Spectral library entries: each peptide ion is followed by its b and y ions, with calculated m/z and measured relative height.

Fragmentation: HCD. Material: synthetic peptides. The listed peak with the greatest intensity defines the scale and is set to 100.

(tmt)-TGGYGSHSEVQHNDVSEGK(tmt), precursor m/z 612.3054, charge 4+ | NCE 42
331.218 : 4 b1
376.276 : 15 y1
388.239 : 3 b2
433.297 : 77 y2
445.222 : 18 b7++
445.261 : 11 b3
488.738 : 31 b8++
490.571 : 6 b12+++
528.585 : 13 b13+++
553.259 : 66 b9++
557.788 : 5 y8++
562.340 : 37 y3
566.927 : 39 b14+++
602.793 : 48 b10++
608.324 : 17 b4
649.372 : 100 y4
665.346 : 39 b5
666.823 : 29 b11++
735.352 : 6 b12++
748.440 : 20 y5
752.378 : 54 b6
849.887 : 4 b14++
863.467 : 13 y6
889.437 : 5 b7
977.510 : 10 y7
1105.511 : 2 b9
1204.580 : 3 b10
1332.638 : 2 b11

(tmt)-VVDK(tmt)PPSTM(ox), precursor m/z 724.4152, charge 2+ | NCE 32
166.053 : 3 y1
329.239 : 46 b1
428.307 : 22 b2
450.800 : 34 b4++
451.186 : 4 y4
499.326 : 17 b5++
543.334 : 100 b3
547.852 : 4 b6++
548.238 : 39 y5
591.368 : 30 b7++
641.892 : 27 b8++
900.592 : 35 b4
905.496 : 25 y6
1020.523 : 5 y7
1119.592 : 15 y8

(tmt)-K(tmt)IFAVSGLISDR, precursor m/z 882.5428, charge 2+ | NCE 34
175.119 : 100 y1
290.146 : 8 y2
377.178 : 10 y3
490.262 : 7 y4
552.863 : 19 b6++
581.373 : 68 b7++
587.428 : 61 b1
603.346 : 5 y5
637.915 : 38 b8++
660.367 : 13 y6
694.458 : 8 b9++
700.512 : 19 b2
747.400 : 16 y7
795.487 : 10 b11++
846.468 : 13 y8
847.581 : 24 b3
917.505 : 17 y9
918.618 : 22 b4
1017.686 : 20 b5
1064.573 : 31 y10
1104.718 : 9 b6
1161.740 : 19 b7
1177.658 : 36 y11
1274.824 : 15 b8
1387.908 : 7 b9
1589.967 : 43 b11

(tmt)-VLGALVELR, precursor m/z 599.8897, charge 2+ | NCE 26
175.119 : 17 y1
288.203 : 99 y2
329.239 : 25 b1
442.323 : 13 b2
499.344 : 3 b3
570.381 : 8 b4
629.398 : 3 y5
683.465 : 11 b5
700.435 : 2 y6
757.457 : 13 y7
782.534 : 15 b6
870.541 : 31 y8
911.576 : 100 b7
1024.660 : 12 b8

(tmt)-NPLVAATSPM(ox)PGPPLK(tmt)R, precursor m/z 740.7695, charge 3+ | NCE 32
175.119 : 16 y1
266.692 : 5 y2++
344.213 : 100 b1
420.287 : 11 y5++
441.266 : 11 b2
497.324 : 55 y7++
554.350 : 38 b3
619.368 : 21 y9++
653.418 : 42 b4
662.884 : 8 y10++
724.456 : 25 b5
748.926 : 9 y12++
784.445 : 12 y13++
795.493 : 31 b6
839.566 : 17 y5
896.540 : 19 b7
939.048 : 17 y16++
983.572 : 16 b8
993.641 : 55 y7
1237.729 : 9 y9

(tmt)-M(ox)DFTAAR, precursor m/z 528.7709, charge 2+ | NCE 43
175.119 : 100 y1
246.156 : 7 y2
317.193 : 29 y3
377.206 : 2 b1
418.241 : 6 y4
492.233 : 8 b2
565.309 : 45 y5
639.301 : 2 b3
680.336 : 15 y6
740.349 : 2 b4

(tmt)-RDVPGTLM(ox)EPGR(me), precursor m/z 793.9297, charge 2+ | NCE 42
189.135 : 43 y1
246.156 : 2 y2
343.209 : 100 y3
386.271 : 19 b1
428.248 : 7 b6++
472.251 : 8 y4
484.790 : 8 b7++
501.298 : 36 b2
600.367 : 9 b3
754.441 : 2 b5
855.489 : 6 b6
968.573 : 5 b7
987.493 : 1 y9

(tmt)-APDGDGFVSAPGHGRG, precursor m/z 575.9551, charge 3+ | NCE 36
213.614 : 8 y4++
242.125 : 4 y5++
289.162 : 7 y3
290.651 : 37 y6++
301.207 : 19 b1
326.170 : 6 y7++
369.686 : 3 y8++
419.220 : 2 y9++
426.221 : 8 y4
483.242 : 18 y5
513.287 : 17 b3
570.308 : 10 b4
580.295 : 100 y6
651.332 : 19 y7
685.335 : 19 b5
738.364 : 73 y8
742.357 : 93 b6
837.433 : 18 y9
889.425 : 49 b7
988.494 : 3 b8
1075.526 : 2 b9
1146.563 : 1 b10

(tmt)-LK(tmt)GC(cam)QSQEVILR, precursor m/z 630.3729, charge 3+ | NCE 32
175.119 : 65 y1
288.203 : 5 y2
343.254 : 11 b1
350.760 : 14 b2++
379.270 : 3 b3++
401.287 : 5 y3
459.286 : 11 b4++
500.355 : 21 y4
523.315 : 22 b5++
566.831 : 14 b6++
629.398 : 10 y5
695.382 : 100 b8++
744.916 : 92 b9++
757.457 : 10 y6
773.932 : 25 y11++
801.458 : 56 b10++
844.489 : 17 y7
858.000 : 35 b11++
972.547 : 6 y8
1132.578 : 3 y9
1189.599 : 10 y10
1389.756 : 2 b8

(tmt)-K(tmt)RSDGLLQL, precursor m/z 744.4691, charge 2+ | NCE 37
132.102 : 2 y1
260.160 : 5 y2
373.245 : 1 y3
473.298 : 100 b4++
501.808 : 14 b5++
558.351 : 23 b6++
587.428 : 3 b1
614.893 : 31 b7++
678.922 : 30 b8++
901.510 : 1 y8
945.588 : 4 b4
1002.610 : 1 b5
1115.694 : 3 b6
1228.778 : 4 b7

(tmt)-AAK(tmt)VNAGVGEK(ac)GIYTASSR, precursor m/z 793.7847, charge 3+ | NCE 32
175.119 : 22 y1
301.207 : 20 b1
365.255 : 29 b3++
414.789 : 22 b4++
420.220 : 10 y4
471.810 : 54 b5++
507.329 : 56 b6++
521.268 : 24 y5
535.840 : 85 b7++
585.374 : 100 b8++
613.885 : 48 b9++
678.406 : 67 b10++
684.331 : 46 y6
763.459 : 71 b11++
791.969 : 86 b12++
797.415 : 13 y7
848.512 : 59 b13++
854.437 : 69 y8
930.043 : 18 b14++
942.614 : 11 b5
1004.555 : 14 y17++
1013.651 : 15 b6
1024.542 : 39 y9
1040.073 : 12 y18++
1103.118 : 21 b18++
1169.741 : 11 b8
1210.606 : 76 y11
1366.696 : 13 y13

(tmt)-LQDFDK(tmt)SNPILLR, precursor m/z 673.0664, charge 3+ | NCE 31
175.119 : 50 y1
585.382 : 100 y8++
586.340 : 50 b3
703.888 : 50 b8++
716.430 : 100 y10++
808.956 : 50 b10++
837.972 : 25 y12++
848.435 : 50 b5
865.498 : 50 b11++
922.040 : 50 b12++

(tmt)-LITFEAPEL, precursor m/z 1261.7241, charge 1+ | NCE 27
343.254 : 7 b1
358.197 : 5 y3
429.234 : 2 y4
456.338 : 14 b2
557.386 : 13 b3
704.454 : 14 b4
833.497 : 53 b5
904.534 : 100 b6
1001.587 : 2 b7
1130.630 : 8 b8

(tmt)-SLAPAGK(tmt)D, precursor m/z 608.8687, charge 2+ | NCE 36
317.202 : 31 b1
358.711 : 2 y5++
430.286 : 47 b2
491.303 : 3 y2
501.323 : 73 b3
542.350 : 27 b7++
548.324 : 14 y3
619.361 : 10 y4
669.413 : 5 b5
716.414 : 100 y5
726.435 : 2 b6
787.451 : 28 y6
900.535 : 16 y7